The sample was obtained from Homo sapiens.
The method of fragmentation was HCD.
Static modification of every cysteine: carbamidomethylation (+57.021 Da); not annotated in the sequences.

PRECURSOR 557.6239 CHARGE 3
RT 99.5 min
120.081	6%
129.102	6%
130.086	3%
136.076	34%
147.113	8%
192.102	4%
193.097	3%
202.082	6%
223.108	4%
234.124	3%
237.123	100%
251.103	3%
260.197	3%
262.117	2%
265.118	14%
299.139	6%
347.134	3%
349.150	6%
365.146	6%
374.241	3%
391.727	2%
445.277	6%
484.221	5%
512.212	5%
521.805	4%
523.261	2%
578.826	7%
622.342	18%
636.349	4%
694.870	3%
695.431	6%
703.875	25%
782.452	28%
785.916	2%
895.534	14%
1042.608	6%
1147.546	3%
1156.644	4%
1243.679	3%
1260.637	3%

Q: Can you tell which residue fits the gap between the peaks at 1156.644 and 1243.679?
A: Gap: 87.035 | Match: serine (S) | Residue mass: 87.032

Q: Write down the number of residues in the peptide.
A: Peptide length = 14 residues.

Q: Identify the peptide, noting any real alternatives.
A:
  TYYSNFISHLANIK, firm

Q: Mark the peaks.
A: 147.113 = y1, 260.197 = y2, 374.241 = y3, 445.277 = y4, 782.452 = y7, 391.727 = y7(2+), 895.534 = y8, 1042.608 = y9, 521.805 = y9(2+), 1156.644 = y10, 578.826 = y10(2+), 1243.679 = y11, 622.342 = y11(2+), 703.875 = y12(2+), 265.118 = b2, 129.102 = y1-18, 130.086 = y1-17, 694.870 = y12-18(2+), 237.123 = a2, 202.082 = SN internal, 223.108 = YS-28 internal, 234.124 = NF-28 internal, 251.103 = YS internal, 262.117 = NF internal, 347.134 = YSN-18 internal, 349.150 = SNF internal, 365.146 = YSN internal, 512.212 = YSNF internal, 120.081 = imm(F), 136.076 = imm(Y)

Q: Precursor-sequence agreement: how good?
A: The m/z calculates to 557.6227, so the error is +2.1 ppm.

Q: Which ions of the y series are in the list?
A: y1, y2, y3, y4, y7, y8, y9, y10, y11 and y12.

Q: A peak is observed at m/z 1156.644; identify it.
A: The peak at m/z 1156.644 is y10: the last 10 residues (NFISHLANIK), charge 1+.

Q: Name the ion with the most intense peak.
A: At m/z 237.123 the ion is a2, which denotes the first 2 residues (TY), charge 1+, minus CO.